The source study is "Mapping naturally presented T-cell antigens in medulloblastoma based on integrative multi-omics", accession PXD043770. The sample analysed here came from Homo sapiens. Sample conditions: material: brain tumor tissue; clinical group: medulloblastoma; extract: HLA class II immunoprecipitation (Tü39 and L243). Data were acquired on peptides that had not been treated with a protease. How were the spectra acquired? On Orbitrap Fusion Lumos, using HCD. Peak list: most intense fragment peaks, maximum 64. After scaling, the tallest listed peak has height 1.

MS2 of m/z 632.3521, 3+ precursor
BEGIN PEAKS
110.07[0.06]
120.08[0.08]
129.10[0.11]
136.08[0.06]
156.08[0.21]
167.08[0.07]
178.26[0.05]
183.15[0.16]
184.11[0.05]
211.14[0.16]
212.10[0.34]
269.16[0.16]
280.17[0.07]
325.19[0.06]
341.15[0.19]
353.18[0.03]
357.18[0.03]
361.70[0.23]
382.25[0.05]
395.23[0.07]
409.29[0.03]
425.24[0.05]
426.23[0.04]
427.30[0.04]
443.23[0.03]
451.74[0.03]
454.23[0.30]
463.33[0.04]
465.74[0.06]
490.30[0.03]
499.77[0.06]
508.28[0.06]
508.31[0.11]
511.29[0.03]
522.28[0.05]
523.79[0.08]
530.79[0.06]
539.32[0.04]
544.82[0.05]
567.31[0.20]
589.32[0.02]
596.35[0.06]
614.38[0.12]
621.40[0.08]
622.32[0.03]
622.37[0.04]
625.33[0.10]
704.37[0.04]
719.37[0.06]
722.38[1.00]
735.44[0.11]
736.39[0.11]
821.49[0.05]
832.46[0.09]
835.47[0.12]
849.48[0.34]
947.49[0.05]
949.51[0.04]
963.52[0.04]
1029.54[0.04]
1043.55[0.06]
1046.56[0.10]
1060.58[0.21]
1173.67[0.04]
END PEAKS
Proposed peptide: IPPSILNNPNIPNEIIH 99%
Chemical formula: C86H139N23O25 | Calculated monoisotopic mass: 1894.0312 Da | Precursor mass error: +1.7 ppm | Backbone bonds with an ion: 14 of 16 | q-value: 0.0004 | Protein: Heterogeneous nuclear ribonucleoprotein M (HNRNPM, P52272) | Taxon: Homo sapiens | Residues whose order the peaks leave open: I1-P2, P3-S4
Peak assignments: y6+ = 722.38, b8+ = 849.48, NP internal = 212.10, IPNE internal = 454.23, y6++ = 361.70, y1+ = 156.08, b10+ = 1060.58, PNEII internal = 567.31, PNE internal = 341.15, a2+ = 183.15, y2+ = 269.16, b2+ = 211.14, y7+ = 835.47, b5+ = 508.31, b7+ = 735.44, y9+ = 1046.56, y5+ = 625.33, b8-NH3+ = 832.46, b6+ = 621.40, y9++ = 523.79, b4+ = 395.23, imm. H = 110.07, PNI internal = 325.19, b10-NH3+ = 1043.55, a8+ = 821.49, y3+ = 382.25, NP-CO internal = 184.11, y9-NH3+ = 1029.54, y6-H2O+ = 704.37, y8+ = 949.51, b11+ = 1173.67, y4+ = 511.29, b5-H2O+ = 490.30, NEI internal = 357.18, y6-NH3++ = 353.18